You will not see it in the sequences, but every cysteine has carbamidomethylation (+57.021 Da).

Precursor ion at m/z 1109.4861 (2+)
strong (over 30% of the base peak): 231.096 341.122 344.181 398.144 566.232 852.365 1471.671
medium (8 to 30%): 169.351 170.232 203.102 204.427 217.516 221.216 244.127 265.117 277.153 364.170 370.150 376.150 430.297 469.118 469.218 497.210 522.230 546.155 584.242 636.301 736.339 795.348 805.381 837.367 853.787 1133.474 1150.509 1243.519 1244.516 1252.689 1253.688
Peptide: WN(-nh3)GGVSYPIQSGHGCIGCSAK
Chance of being right: 35%
Measured neutral mass: 2216.958 Da
Marked peaks: 522.230 y5; 795.348 y7 +CI; 852.365 y8 +G; 1133.474 y11 +SGH; 1471.671 y14 +PIQ; 736.339 y14++; 341.122 b3 +WN(-nh3)G; 398.144 b4 +G; 497.210 b5 +V; 584.242 b6 +S; 1243.519 y12-H2O; 1244.516 y12-NH3; 566.232 b6-H2O; 370.150 a4; 469.218 a5; 244.127 int(GVS)

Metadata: The sample was obtained from Flavobacterium johnsoniae UW101. Recorded for this sample: strain: UW101; material: soluble fraction; extract: SDS-PAGE gel bands, trypsin digest. Digest: trypsin. Instrument = Orbitrap Fusion Lumos.